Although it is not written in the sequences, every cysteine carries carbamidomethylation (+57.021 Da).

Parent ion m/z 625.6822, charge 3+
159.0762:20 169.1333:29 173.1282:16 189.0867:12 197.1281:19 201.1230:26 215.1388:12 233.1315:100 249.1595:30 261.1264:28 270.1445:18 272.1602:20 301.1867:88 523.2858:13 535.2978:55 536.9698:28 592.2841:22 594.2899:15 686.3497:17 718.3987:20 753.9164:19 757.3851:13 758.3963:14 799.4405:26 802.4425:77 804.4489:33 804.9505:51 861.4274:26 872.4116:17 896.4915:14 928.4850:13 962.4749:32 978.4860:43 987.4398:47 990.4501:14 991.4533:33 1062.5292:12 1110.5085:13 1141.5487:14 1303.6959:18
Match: SAIPAGTEIHNIELKPGK, probability 90%
PTMs: none
Monoisotopic mass: 1874.0262 Da
Explained intensity: 27%
Precursor neutral mass: 1874.025 Da
Termini: one end was not made by the enzyme
Labelled peaks: y3 at 301.1867; y15++ at 802.4425; y15+++ at 535.2978; b2 at 159.0762; b3 at 272.1602; y13++ at 718.3987; y14++ at 753.9164

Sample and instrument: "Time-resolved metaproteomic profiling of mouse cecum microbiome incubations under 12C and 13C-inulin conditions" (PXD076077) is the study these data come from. The enzyme used for digestion was trypsin. The fragmentation method was HCD, and the measurements were made on Orbitrap Fusion.